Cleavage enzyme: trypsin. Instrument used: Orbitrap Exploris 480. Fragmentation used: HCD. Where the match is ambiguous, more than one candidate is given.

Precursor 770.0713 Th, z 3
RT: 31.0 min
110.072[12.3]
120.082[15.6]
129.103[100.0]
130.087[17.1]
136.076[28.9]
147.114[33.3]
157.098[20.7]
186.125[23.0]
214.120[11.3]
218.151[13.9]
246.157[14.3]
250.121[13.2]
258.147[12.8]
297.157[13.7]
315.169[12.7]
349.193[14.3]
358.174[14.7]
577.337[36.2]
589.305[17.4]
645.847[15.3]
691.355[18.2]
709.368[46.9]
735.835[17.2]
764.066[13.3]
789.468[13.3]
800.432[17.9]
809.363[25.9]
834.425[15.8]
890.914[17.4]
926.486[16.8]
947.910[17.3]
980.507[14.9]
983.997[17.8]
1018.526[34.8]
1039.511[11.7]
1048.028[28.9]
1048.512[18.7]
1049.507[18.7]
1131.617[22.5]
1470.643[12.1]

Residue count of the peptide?
Length: 21 residues.

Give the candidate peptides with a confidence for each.
KGGDHTLPQDKINDLLVDMAK
Assignment confidence: 99%
Alternative assignments: none found

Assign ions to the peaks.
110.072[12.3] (imm(H))
120.082[15.6] (?)
129.103[100.0] (y1-H2O)
130.087[17.1] (y1-NH3)
136.076[28.9] (?)
147.114[33.3] (y1)
157.098[20.7] (?)
186.125[23.0] (b2)
214.120[11.3] (?)
218.151[13.9] (y2)
246.157[14.3] (?)
250.121[13.2] (?)
258.147[12.8] (?)
297.157[13.7] (?)
315.169[12.7] (?)
349.193[14.3] (y3)
358.174[14.7] (b4)
577.337[36.2] (?)
589.305[17.4] (b11(2+))
645.847[15.3] (b12(2+))
691.355[18.2] (b7-H2O)
709.368[46.9] (b7)
735.835[17.2] (?)
764.066[13.3] (parent-H2O(3+))
789.468[13.3] (?)
800.432[17.9] (y14(2+))
809.363[25.9] (?)
834.425[15.8] (?)
890.914[17.4] (?)
926.486[16.8] (?)
947.910[17.3] (?)
980.507[14.9] (?)
983.997[17.8] (?)
1018.526[34.8] (y9)
1039.511[11.7] (?)
1048.028[28.9] (?)
1048.512[18.7] (?)
1049.507[18.7] (b10)
1131.617[22.5] (y10)
1470.643[12.1] (?)

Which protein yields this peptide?
uroporphyrinogen-III C-methyltransferase (cobA, A0A4P6HFI2, Solidesulfovibrio carbinolicus), residues 57 to 77.